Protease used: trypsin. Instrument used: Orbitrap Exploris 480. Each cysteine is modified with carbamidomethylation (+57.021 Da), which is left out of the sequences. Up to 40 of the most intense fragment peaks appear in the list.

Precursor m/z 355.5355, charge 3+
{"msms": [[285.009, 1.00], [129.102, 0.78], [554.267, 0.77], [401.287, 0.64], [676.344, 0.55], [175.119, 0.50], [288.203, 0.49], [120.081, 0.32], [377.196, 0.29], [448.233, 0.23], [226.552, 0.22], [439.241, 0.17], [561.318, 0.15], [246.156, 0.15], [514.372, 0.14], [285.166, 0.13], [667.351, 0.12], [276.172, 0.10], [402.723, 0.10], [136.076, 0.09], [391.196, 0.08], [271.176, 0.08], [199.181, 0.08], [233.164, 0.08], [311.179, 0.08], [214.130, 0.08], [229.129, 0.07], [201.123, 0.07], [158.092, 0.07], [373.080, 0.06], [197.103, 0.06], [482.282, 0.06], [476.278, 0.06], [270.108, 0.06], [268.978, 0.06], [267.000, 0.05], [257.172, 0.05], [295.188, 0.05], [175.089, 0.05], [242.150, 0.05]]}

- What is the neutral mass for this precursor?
  1063.585 Da. Working: subtract the proton mass 1.00728 from the m/z, then multiply by 3.

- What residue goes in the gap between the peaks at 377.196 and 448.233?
  The gap comes to 71.037. The residue that fits is alanine (A), residue mass 71.037.

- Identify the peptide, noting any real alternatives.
  IFKDIAMAR (confidence 0.99)

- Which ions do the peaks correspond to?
  y6	676.344
y1	175.119
F immonium	120.081
y3	377.196
y4	448.233
y5	561.318
y2	246.156
y7++	402.723
int FKD	391.196
a2	233.164
y2-NH3	229.129
y1-NH3	158.092

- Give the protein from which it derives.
  ABC transporter permease (CBS1_04830, A0ABX5QRX3), residues 428 to 436.

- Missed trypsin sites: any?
  The count is 1, after K3.

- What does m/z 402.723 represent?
  m/z: 402.723 | Ion: y7++ | Description: the last 7 residues (KDIAMAR), charge 2+